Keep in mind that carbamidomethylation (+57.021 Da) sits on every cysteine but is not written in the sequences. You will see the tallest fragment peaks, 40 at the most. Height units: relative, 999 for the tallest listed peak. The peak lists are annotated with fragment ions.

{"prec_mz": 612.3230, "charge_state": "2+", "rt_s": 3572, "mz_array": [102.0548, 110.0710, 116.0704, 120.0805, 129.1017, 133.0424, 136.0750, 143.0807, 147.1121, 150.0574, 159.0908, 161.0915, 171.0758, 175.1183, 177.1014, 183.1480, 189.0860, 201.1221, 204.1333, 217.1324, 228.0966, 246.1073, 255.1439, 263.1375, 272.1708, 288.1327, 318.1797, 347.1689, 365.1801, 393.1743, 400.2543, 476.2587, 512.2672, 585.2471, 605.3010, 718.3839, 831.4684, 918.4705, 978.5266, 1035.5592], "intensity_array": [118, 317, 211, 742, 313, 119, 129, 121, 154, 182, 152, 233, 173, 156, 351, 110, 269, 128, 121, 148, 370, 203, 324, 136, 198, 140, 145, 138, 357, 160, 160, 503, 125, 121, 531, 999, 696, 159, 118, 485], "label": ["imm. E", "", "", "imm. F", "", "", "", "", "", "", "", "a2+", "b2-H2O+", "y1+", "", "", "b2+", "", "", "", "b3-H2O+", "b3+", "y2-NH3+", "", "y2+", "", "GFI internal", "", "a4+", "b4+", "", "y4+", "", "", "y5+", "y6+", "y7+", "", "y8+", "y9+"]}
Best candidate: STGFILEGFPR
Conf.: 99%
Next best: -
Formula: C57H86N14O16 | Calculated monoisotopic mass: 1222.6346 Da | Bond coverage: 8 of 10 | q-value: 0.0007 | Neutral mass: 1222.631 Da

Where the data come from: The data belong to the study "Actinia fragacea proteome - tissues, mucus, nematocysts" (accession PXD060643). The specimen is from Actinia fragacea. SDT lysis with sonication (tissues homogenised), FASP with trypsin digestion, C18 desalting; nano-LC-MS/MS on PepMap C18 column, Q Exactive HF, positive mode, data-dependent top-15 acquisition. Sample conditions: extract: SDT buffer protein extract, trypsin digest. The protease used was trypsin. Fragmentation was carried out by HCD, with Q Exactive HF as the instrument.